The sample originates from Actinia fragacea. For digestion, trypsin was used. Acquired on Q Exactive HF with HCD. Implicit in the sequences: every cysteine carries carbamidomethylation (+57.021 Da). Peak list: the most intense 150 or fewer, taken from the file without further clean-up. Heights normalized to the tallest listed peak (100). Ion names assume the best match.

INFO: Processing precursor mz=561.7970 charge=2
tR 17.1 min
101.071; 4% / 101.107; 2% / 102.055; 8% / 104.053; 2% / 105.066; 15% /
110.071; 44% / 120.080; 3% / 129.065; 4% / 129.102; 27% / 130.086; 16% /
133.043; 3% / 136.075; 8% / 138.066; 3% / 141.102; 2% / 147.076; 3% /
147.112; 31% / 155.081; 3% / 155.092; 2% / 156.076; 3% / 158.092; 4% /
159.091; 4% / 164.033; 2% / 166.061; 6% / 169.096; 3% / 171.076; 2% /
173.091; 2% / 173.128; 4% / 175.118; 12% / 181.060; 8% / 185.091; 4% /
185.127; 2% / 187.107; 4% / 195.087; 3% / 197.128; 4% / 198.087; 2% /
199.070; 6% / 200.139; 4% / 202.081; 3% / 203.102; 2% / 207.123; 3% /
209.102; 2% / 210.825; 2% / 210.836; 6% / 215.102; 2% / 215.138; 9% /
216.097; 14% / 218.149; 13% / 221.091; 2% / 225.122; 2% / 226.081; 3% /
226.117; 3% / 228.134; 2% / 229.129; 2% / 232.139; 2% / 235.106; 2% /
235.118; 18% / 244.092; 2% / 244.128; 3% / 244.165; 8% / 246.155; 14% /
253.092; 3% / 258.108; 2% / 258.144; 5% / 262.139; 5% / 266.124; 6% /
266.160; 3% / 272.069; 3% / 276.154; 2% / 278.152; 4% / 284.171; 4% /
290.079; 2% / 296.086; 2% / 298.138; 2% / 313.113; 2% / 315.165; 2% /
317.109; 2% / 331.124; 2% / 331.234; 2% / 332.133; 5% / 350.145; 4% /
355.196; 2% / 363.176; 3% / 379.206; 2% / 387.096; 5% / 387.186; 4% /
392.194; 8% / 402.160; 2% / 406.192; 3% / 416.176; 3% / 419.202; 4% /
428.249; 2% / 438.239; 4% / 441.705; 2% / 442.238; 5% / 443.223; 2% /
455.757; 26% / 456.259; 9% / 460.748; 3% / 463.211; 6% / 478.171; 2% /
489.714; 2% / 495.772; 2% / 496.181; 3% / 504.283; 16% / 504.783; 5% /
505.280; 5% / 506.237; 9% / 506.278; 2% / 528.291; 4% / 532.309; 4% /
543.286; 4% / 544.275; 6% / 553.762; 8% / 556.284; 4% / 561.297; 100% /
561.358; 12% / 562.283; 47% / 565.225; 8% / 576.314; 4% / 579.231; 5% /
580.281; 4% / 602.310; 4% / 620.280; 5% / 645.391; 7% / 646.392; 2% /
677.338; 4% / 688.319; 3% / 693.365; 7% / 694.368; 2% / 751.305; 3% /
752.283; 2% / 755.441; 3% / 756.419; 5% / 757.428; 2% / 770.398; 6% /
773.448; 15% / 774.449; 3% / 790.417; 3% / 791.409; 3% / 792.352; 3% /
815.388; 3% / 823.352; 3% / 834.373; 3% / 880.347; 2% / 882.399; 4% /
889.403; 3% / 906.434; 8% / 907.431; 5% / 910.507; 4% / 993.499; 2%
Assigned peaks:
110.07: Imm-H
147.11: y1
129.10: y1-H2O
455.76: y8 2+
130.09: y1-NH3
504.28: y9 2+
773.45: y7
218.15: y2
456.26: y8 2+ 13C
645.39: y6
332.13: b3-H2O
504.78: y9 2+ 13C
258.14: y5-NH3 2+
756.42: y7-NH3
677.34: int(PHQLSN)
532.31: y5
101.07: Imm-Q
185.09: a2
910.51: y8
350.15: b3
200.14: y2-H2O
363.18: int(PHQ)
755.44: y7-H2O
774.45: y7 13C
315.17: int(LSN)
495.77: y9-NH3 2+
646.39: y6 13C
428.25: y4-NH3
443.22: int(QLSN)
101.11: Imm-K
331.23: y3
757.43: y7-NH3 13C
379.21: int(HQL)
Candidates: {"DPHQLSNIAK": 0.99}
Modified residues: none | Chemical formula: C48H79N15O16 | Precursor error: -3.1 ppm | Cleavages seen: 8 of 9 | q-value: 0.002 | Observed mass: 1121.579 Da